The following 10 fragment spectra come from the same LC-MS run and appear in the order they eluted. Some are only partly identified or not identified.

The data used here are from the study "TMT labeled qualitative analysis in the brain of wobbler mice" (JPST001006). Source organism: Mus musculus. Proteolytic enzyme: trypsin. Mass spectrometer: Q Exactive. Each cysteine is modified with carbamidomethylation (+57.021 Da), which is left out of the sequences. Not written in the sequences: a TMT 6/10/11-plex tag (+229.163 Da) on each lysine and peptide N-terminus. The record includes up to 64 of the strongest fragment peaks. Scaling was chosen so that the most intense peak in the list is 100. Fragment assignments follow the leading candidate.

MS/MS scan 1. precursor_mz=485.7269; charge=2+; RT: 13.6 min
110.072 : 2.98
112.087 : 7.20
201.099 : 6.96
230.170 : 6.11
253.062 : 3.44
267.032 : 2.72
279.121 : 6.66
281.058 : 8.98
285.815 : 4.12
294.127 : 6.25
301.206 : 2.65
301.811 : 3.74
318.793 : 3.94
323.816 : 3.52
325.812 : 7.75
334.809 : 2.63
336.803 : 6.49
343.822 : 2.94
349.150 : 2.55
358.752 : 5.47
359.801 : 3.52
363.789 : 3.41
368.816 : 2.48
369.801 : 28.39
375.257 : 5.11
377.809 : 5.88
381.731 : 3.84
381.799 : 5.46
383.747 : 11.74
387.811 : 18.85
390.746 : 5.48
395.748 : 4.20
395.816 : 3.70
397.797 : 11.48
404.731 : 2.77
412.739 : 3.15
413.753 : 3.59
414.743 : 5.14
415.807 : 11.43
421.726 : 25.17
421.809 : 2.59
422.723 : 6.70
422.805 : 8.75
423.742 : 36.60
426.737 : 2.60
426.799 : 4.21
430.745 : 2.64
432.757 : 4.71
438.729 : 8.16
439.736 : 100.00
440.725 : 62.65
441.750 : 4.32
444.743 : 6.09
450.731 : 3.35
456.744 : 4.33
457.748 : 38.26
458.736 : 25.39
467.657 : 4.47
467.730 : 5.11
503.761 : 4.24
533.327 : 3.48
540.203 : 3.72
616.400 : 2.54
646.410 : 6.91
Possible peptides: unknown

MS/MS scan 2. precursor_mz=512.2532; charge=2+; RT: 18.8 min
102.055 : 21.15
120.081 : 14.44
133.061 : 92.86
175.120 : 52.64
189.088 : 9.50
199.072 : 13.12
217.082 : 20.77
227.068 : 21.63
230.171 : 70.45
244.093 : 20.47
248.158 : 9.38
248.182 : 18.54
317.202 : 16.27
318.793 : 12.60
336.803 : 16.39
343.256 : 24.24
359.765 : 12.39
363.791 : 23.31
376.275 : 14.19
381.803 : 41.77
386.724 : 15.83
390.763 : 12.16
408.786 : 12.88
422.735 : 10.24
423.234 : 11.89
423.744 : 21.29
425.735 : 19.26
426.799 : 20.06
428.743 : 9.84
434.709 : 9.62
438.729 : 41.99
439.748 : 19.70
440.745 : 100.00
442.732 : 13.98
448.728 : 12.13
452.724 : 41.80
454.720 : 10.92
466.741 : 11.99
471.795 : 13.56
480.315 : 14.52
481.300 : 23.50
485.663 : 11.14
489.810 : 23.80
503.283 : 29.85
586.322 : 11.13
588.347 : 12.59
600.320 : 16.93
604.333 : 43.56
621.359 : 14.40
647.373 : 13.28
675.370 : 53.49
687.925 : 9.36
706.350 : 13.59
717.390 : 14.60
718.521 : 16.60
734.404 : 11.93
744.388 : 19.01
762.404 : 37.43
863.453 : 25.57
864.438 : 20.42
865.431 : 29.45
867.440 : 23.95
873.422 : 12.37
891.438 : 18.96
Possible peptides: no peptide assigned

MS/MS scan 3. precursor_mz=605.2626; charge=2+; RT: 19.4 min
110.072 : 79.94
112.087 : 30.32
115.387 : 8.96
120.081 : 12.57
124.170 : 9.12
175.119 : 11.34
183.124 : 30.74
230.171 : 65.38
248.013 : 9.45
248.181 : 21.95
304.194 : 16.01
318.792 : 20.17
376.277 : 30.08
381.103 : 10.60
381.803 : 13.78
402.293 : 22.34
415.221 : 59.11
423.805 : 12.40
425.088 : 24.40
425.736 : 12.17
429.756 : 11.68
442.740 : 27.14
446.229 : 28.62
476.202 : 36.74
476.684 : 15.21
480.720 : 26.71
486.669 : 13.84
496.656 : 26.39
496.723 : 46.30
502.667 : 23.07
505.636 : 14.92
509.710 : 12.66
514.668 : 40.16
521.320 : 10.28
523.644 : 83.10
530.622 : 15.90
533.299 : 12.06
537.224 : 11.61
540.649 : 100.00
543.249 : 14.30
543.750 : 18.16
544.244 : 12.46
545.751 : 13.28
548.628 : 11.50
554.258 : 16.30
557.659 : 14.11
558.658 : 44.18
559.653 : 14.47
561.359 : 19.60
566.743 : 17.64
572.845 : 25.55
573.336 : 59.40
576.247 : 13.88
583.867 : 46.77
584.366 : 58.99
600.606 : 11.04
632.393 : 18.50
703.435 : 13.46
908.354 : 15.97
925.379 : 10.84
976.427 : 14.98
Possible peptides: no confident match

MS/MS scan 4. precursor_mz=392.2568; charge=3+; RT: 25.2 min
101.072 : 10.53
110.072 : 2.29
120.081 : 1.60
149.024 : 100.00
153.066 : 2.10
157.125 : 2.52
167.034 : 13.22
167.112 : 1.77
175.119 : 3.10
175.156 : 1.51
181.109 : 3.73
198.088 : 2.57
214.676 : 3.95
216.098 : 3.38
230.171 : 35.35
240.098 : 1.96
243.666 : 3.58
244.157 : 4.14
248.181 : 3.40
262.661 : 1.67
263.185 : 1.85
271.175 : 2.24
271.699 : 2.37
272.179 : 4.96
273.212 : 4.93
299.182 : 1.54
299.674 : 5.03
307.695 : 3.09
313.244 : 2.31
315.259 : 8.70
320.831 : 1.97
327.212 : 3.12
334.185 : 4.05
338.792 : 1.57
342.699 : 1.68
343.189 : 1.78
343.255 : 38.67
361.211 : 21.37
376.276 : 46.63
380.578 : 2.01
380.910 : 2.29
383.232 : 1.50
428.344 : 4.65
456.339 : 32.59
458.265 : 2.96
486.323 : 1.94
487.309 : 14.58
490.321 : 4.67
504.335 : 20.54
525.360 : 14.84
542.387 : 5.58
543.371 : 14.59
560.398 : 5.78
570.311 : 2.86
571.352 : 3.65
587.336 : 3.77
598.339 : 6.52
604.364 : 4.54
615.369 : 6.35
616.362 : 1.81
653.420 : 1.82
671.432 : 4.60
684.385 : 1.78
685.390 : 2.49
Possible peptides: unassigned

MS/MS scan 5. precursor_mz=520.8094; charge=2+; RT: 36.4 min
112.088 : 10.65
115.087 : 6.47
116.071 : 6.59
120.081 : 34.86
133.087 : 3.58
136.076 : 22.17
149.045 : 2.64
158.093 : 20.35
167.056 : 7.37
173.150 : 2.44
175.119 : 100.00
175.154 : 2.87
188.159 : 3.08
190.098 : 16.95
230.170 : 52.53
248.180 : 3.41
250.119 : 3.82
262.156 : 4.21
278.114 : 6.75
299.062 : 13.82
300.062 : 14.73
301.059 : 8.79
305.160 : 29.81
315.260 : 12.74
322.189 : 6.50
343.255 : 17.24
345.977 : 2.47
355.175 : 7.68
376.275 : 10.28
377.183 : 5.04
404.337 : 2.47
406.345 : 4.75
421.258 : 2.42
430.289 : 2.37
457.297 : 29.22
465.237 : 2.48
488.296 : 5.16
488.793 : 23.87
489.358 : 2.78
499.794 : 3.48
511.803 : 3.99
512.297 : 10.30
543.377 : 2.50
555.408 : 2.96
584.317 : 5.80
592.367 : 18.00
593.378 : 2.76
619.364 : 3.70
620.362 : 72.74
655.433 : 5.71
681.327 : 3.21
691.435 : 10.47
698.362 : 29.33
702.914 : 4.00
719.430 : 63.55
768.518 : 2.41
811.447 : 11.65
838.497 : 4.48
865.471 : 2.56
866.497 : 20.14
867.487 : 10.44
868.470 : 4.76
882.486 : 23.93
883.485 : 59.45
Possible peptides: unassigned

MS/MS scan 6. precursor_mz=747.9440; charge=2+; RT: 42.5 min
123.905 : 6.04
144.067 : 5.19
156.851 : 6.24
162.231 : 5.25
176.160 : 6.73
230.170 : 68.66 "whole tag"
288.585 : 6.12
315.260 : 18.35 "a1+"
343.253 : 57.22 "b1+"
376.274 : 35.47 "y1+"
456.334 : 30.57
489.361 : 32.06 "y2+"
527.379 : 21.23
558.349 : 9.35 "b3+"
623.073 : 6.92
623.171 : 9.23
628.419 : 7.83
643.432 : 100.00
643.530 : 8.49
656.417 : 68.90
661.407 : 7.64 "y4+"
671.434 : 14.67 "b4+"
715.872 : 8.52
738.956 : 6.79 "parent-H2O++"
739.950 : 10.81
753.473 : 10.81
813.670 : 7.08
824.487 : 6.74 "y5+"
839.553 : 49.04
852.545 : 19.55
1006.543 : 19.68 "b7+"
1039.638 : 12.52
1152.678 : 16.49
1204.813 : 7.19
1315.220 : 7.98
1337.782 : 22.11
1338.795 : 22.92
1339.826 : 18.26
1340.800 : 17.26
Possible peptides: {"ISQLYGDLK": "likely"}
Likely co-fragmented peptide: LLAEPVPGIK, 2+, precursor 747.98. Ions: b3+ 527.379, y4+ 643.432, b4+ 656.417, b5+ 753.473, y6+ 839.553, b6+ 852.545, y8+ 1039.638

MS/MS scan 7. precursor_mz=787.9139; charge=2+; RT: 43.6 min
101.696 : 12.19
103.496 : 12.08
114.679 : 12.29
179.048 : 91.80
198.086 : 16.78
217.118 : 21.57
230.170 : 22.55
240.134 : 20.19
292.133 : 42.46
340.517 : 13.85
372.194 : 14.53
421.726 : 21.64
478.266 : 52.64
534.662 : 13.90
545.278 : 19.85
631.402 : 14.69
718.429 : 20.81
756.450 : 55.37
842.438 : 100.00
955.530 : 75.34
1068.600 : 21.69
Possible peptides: no confident match

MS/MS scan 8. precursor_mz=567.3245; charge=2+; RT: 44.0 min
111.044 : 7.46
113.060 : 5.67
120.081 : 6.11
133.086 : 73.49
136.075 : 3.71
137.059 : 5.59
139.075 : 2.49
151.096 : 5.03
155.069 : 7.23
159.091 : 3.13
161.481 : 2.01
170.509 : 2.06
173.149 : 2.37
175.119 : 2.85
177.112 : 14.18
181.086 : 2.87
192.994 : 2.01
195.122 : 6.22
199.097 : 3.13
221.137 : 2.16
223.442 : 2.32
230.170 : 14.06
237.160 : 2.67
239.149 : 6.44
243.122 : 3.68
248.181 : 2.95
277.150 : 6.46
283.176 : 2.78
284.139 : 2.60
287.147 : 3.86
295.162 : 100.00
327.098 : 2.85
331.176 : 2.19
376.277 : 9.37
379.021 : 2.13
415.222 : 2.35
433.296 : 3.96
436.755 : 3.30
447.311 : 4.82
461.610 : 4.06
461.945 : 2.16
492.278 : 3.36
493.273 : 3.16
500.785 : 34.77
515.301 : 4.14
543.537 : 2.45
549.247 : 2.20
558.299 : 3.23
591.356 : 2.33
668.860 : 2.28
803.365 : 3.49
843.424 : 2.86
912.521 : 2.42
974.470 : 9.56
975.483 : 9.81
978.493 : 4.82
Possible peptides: no reliable match

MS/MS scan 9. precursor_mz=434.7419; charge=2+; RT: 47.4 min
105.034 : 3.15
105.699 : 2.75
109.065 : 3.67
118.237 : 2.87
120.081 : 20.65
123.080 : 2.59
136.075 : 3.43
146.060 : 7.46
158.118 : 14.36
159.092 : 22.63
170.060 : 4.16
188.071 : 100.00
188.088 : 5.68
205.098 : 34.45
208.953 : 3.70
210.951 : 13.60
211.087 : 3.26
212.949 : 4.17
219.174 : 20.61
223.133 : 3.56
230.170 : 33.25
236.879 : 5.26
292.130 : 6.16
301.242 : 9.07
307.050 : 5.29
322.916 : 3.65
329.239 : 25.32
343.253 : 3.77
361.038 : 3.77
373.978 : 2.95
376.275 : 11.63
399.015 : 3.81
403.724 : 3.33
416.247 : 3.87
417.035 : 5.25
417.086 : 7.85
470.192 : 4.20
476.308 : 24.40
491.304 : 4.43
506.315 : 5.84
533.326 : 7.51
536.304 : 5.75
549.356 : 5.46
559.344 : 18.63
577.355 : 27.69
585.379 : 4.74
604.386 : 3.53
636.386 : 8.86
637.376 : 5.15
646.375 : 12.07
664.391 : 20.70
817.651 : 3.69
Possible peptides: no reliable match

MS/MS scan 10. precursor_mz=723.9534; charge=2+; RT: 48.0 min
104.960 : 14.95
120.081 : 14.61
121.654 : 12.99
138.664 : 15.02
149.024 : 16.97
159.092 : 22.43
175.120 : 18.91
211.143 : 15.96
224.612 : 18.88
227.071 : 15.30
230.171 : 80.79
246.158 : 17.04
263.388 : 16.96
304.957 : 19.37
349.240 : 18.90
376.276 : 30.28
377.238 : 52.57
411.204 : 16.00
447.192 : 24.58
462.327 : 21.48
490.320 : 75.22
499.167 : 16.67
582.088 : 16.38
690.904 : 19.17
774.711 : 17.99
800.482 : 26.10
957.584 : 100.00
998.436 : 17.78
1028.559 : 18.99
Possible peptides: no peptide assigned